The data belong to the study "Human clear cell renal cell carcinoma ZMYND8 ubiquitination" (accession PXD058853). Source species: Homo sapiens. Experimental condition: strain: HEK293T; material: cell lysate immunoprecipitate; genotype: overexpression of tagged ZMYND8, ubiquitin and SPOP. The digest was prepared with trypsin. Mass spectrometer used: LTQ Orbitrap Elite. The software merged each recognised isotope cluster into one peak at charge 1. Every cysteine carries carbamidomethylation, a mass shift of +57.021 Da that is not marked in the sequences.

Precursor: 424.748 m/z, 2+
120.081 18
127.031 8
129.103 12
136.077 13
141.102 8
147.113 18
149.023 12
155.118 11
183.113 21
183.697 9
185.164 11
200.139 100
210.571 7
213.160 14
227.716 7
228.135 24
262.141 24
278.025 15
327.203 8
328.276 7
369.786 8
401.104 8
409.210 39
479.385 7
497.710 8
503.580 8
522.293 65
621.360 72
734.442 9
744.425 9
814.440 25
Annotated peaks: 120.08 [immonium F], 129.10 [y_1-H2O], 147.11 [y_1], 185.16 [int(LV-CO)], 200.14 [a_2], 213.16 [int(LV)], 228.14 [b_2], 262.14 [y_2], 327.20 [b_3], 409.21 [y_3], 522.29 [y_4], 621.36 [y_5], 734.44 [y_6]
Candidate: NLVLFDK (99%)
Chemical formula: C40H65N9O11
Monoisotopic mass: 847.4804 Da
Bond coverage: 6 of 6
Precursor neutral mass: 847.481 Da